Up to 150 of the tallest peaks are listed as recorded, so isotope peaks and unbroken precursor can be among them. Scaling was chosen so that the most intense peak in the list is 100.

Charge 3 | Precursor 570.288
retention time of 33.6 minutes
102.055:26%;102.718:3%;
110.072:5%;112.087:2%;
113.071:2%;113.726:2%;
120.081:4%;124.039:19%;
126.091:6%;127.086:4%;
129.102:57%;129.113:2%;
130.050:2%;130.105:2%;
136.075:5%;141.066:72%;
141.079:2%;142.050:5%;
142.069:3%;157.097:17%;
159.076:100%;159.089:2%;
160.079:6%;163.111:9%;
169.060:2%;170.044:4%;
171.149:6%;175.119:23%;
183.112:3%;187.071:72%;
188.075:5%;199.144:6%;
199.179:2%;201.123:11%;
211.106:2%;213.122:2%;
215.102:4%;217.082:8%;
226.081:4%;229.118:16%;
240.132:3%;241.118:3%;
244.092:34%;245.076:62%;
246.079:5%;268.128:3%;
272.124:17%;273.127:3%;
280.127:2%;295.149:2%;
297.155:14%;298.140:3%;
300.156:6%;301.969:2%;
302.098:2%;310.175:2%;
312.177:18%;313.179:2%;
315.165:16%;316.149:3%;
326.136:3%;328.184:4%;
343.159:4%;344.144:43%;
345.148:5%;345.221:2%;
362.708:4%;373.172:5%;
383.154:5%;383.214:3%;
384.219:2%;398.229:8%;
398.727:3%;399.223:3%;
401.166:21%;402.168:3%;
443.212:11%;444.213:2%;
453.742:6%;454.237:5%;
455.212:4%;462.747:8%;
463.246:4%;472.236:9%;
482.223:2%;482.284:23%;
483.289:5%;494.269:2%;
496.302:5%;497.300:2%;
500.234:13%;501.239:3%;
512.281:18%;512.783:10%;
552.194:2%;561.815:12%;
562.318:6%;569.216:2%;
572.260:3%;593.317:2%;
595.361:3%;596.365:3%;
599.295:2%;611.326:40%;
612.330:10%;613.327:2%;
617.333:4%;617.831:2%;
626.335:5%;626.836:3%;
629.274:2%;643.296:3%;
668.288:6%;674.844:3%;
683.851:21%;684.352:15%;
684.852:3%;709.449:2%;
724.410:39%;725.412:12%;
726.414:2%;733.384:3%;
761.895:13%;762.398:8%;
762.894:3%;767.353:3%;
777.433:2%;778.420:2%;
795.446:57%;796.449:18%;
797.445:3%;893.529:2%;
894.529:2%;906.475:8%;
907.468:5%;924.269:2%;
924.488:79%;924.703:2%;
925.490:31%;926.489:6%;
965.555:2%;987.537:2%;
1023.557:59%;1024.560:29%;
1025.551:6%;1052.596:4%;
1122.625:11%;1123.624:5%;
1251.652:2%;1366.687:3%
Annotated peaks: 102.055 is immonium E, 110.072 is immonium H, 112.087 is immonium R-NH3, 126.091 is immonium K(ac)-NH3, 129.102 is int GV-CO, 129.113 is immonium R, 130.105 is int GV-CO iso1, 157.097 is int GV, 159.076 is a2, 160.079 is a2 iso1, 169.060 is b2-H2O, 171.149 is int VV-CO, 175.119 is y1, 187.071 is b2, 188.075 is b2 iso1, 199.144 is int VV, 201.123 is int EV-CO, 211.106 is int EV-H2O, 215.102 is int VD, 217.082 is int DE-CO, 226.081 is b3-H2O, 229.118 is int EV, 244.092 is b3, 245.076 is int DE, 246.079 is int DE iso1, 272.124 is int GVD, 273.127 is int GVD iso1, 295.149 is y2-NH3, 300.156 is int EK[+42.0106], 310.175 is int EVV-H2O, 312.177 is y2, 313.179 is y2 iso1, 315.165 is a4, 326.136 is int VDE-H2O, 328.184 is int EVV, 343.159 is b4, 344.144 is int VDE, 345.148 is int VDE iso1, 362.708 is y5^2, 398.229 is y6^2, 398.727 is y6^2 iso1, 399.223 is int VVEA, 401.166 is int EGVD, 402.168 is int EGVD iso1, 443.212 is int VDEV, 444.213 is int VDEV iso1, 453.742 is y7-H2O^2, 454.237 is y7-NH3^2, 462.747 is y7^2, 463.246 is y7^2 iso1, 482.284 is y3, 483.289 is y3 iso1, 512.281 is y8^2, 512.783 is y8^2 iso1, 561.815 is y9^2, 562.318 is y9^2 iso1, 593.317 is y4-H2O, 611.326 is y4, 612.330 is y4 iso1, 617.333 is y10-H2O^2, 617.831 is y10-H2O^2 iso1, 626.335 is y10^2, 626.836 is y10^2 iso1, 668.288 is b7-H2O, 674.844 is y11-H2O^2, 683.851 is y11^2, 684.352 is y11^2 iso1, 684.852 is y11^2 iso2, 724.410 is y5, 725.412 is y5 iso1, 726.414 is y5 iso2, 733.384 is y12^2, 761.895 is y13^2, 762.398 is y13^2 iso1, 762.894 is y13^2 iso2, 767.353 is b8-H2O, 777.433 is y6-H2O, 778.420 is y6-NH3, 795.446 is y6, 796.449 is y6 iso1, 797.445 is y6 iso2, 906.475 is y7-H2O, 924.488 is y7, 925.490 is y7 iso1, 926.489 is y7 iso2, 1023.557 is y8, 1024.560 is y8 iso1, 1122.625 is y9, 1123.624 is y9 iso1, 1366.687 is y11
Peptide candidates:
  GEGVDEVVEALEK[+42.0106]HR (prob. 99%)
Mods: acetylation on K13
Formula: C72H117N21O27
Calculated mass: 1707.8428 Da
Explained intensity: 81%
Bonds covered: 13 of 14
From protein: Transport system kinase (SCO5400, Q9L2C0)
Protein positions: 234-248
Organism: Streptomyces coelicolor
Measured neutral mass: 1707.842 Da
Order taken from the database: G1-E2

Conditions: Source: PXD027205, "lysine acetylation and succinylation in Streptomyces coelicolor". Material from Streptomyces coelicolor was analysed. Sample conditions: strain: M145; material: mycelium cells; medium: TSB with 50 mM glucose; time: log phase, 2 days. For digestion, trypsin was used. The instrument was Q Exactive HF-X, and the fragmentation method was HCD.